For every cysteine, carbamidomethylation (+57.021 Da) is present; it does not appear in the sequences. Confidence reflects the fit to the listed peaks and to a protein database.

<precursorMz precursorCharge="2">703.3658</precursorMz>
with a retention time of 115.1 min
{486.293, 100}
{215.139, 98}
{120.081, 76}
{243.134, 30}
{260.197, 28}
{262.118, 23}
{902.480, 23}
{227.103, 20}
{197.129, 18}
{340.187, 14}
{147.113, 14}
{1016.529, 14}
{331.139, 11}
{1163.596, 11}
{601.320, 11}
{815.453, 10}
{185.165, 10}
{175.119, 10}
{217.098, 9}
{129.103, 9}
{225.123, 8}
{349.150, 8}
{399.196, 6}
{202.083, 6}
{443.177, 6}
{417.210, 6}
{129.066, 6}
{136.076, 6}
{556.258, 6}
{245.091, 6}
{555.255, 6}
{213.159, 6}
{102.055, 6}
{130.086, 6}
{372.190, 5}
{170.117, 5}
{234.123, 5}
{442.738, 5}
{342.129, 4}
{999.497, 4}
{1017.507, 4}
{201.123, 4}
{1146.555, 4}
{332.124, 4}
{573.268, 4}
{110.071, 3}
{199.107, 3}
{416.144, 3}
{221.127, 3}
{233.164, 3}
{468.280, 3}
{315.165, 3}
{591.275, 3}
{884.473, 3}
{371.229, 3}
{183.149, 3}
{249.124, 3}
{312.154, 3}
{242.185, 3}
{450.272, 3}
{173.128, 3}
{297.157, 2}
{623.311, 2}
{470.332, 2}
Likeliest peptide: EIFNSITDPELK (confidence 99%)
Molecular formula: C63H100N14O22 | Precursor mass error: +2.4 ppm | Intensity explained: 80% | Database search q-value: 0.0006 | Protein match: Probable arginine kinase ZC434.8 (ZC434.8, Q27535) | Residues: 157-168 | Organism: Caenorhabditis elegans | Measured neutral mass: 1404.717 Da | Order taken from the database: E1-I2, I6-T7, P9-E10
Peak assignments: 147.113 is y_1 | 260.197 is y_2 | 486.293 is y_4 | 601.320 is y_5 | 815.453 is y_7 | 902.480 is y_8 | 1016.529 is y_9 | 1163.596 is y_10 | 243.134 is b_2 | 591.275 is b_5 | 129.103 is y_1-H2O | 130.086 is y_1-NH3 | 242.185 is y_2-H2O | 371.229 is y_3-H2O | 468.280 is y_4-H2O | 884.473 is y_8-H2O | 442.738 is y_8-H2O^2+ | 225.123 is b_2-H2O | 372.190 is b_3-H2O | 573.268 is b_5-H2O | 102.055 is a_1 | 215.139 is a_2 | 173.128 is internal SI-CO | 199.107 is internal PE-CO | 201.123 is internal SI | 202.083 is internal NS | 227.103 is internal PE | 234.123 is internal FN-CO | 262.118 is internal FN | 297.157 is internal NSI-H2O | 315.165 is internal NSI | 331.139 is internal FNS-H2O | 340.187 is internal PEL | 342.129 is internal DPE | 349.150 is internal FNS | 443.177 is internal TDPE | 120.081 is Imm-F

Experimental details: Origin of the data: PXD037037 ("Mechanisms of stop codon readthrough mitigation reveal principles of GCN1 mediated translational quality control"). The study's record names Caenorhabditis elegans and Homo sapiens. Peptides were generated by digestion with trypsin. The measurements used Q Exactive HF as the mass spectrometer and HCD for fragmentation.